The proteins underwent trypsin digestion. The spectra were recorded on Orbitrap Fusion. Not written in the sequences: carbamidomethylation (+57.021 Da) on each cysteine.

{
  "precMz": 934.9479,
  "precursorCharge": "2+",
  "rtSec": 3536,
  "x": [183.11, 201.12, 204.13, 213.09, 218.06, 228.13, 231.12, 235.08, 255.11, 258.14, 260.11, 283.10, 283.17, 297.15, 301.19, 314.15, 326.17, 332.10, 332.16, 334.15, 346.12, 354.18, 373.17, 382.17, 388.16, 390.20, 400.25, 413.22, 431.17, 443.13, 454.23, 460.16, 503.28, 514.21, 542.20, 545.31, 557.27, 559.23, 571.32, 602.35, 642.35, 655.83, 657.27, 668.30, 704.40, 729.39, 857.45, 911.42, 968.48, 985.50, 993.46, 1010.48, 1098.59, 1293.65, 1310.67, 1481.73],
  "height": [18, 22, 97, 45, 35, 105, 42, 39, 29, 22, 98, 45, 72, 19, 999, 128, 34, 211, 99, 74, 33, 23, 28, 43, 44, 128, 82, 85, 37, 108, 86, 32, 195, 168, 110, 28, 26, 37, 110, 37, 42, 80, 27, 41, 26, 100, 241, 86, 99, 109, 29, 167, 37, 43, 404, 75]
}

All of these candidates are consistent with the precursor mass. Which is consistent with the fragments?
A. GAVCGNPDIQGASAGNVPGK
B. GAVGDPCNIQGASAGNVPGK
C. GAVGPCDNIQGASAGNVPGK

Which one? A, GAVCGNPDIQGASAGNVPGK. Matched b and y ions by option: 15 for A, 11 for B and 11 for C.

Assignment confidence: 0.99
Matched peaks:
204.13  y2
301.19  y3
400.25  y4
571.32  y6
642.35  y7
729.39  y8
857.45  y10
985.50  y11
1098.59  y12
1310.67  y14
655.83  y14^2
1481.73  y16
228.13  b3
388.16  b4
559.23  b6
283.17  y3-H2O
968.48  y11-NH3
1293.65  y14-NH3
542.20  b6-NH3
213.09  internal PD
218.06  internal CG
260.11  internal VC
326.17  internal PDI
332.10  internal CGN
431.17  internal VCGN
454.23  internal PDIQ